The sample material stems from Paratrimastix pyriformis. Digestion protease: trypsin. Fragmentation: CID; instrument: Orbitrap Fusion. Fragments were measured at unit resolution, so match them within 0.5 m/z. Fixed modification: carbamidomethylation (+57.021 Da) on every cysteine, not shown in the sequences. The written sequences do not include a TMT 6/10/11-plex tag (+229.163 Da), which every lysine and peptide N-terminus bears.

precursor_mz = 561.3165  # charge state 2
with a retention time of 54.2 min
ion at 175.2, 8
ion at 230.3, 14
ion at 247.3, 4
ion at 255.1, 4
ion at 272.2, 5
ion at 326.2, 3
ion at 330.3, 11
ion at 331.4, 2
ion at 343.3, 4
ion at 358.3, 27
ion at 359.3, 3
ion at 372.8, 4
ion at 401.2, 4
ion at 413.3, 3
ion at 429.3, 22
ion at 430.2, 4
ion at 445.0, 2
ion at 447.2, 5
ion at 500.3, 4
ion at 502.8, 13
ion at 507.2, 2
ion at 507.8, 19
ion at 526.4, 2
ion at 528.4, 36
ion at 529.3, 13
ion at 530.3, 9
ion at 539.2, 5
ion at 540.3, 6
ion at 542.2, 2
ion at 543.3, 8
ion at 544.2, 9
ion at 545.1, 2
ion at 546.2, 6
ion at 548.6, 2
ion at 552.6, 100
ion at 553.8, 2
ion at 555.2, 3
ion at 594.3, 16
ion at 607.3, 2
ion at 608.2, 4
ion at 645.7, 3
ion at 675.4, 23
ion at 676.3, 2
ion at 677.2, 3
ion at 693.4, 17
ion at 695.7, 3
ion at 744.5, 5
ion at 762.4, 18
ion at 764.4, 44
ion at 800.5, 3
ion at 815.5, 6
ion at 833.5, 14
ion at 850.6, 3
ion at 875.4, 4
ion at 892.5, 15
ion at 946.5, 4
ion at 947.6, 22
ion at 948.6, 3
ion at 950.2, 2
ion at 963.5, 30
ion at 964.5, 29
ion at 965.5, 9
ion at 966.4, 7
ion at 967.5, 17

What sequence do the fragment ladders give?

The neutral mass of the precursor (m/z 561.3165, 2+) is 1120.618 Da.

Stepping through the y ions from the C-terminus, beginning from water plus a proton (19.018):
y1 175.2: +156.2 = R
y(n) 447.2: +272.0 = an unresolved gap
y(n) 594.3: +147.1 = F
y(n) 693.4: +99.1 = V
y(n) 764.4: +71.0 = A
Delta (MH+ - last y): 357.2 = Q with the terminal +229.16

b series, read from the N-terminus, starting from a proton (1.007):
b1 358.3: +357.3 = Q with the terminal +229.16
b2 429.3: +71.0 = A
b3 528.4: +99.1 = V
b4 675.4: +147.0 = F
b5 762.4: +87.0 = S
b6 833.5: +71.1 = A
b7 947.6: +114.1 = N
From the end of the b ladder to the whole peptide (MH+, less water): 156.0 = R

QAVFSANR, calculated mass 1120.619 Da, is the peptide that was matched.

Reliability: 0.99
What each peak is:
175.2  y1
447.2  y4
594.3  y5
693.4  y6
764.4  y7
358.3  b1
429.3  b2
528.4  b3
675.4  b4
762.4  b5
833.5  b6
947.6  b7
272.2  y2-NH3
343.3  y3-NH3
744.5  b5-H2O
815.5  b6-H2O
330.3  a1
401.2  a2
500.3  a3
552.6  prec-H2O++
359.3  b1 M+1
529.3  b3 M+1
948.6  b7 M+1